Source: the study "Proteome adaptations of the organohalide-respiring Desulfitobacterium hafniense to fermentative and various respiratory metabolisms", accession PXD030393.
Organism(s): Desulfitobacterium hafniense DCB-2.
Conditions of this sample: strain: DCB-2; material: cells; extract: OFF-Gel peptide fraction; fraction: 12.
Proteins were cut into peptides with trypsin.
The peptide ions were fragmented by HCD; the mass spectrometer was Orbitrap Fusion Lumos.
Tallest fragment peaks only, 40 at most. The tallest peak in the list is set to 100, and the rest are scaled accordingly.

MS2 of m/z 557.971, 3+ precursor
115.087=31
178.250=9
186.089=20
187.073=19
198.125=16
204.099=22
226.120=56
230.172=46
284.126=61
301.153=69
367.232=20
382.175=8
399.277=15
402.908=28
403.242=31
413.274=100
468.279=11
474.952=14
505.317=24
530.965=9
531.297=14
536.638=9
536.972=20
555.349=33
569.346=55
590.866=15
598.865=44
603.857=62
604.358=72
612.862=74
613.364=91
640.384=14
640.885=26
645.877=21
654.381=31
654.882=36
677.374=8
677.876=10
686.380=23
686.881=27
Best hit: (tmt)-HTK(tmt)PSQSM(ox)PQG 0.99
Monoisotopic mass: 1670.8816 Da; Cleavages seen: 8 of 10; Organism: Desulfitobacterium hafniense; Specificity: one end was not made by the enzyme
Assigned peaks:
  204.099 y2
  301.153 y3
  367.232 b1
  468.279 b2
  413.274 b3(2+)
  505.317 b5(2+)
  569.346 b6(2+)
  612.862 b7(2+)
  686.380 b8(2+)
  186.089 y2-H2O
  187.073 y2-NH3
  284.126 y3-NH3
  603.857 b7-H2O(2+)
  677.374 b8-H2O(2+)
  536.638 prec-CH4SO(3+)
  198.125 int(PQ-CO)
  226.120 int(PQ)
  230.172 intact tag
  604.358 b7-H2O(2+)+i
  613.364 b7(2+)+i
  677.876 b8-H2O(2+)+i
  686.881 b8(2+)+i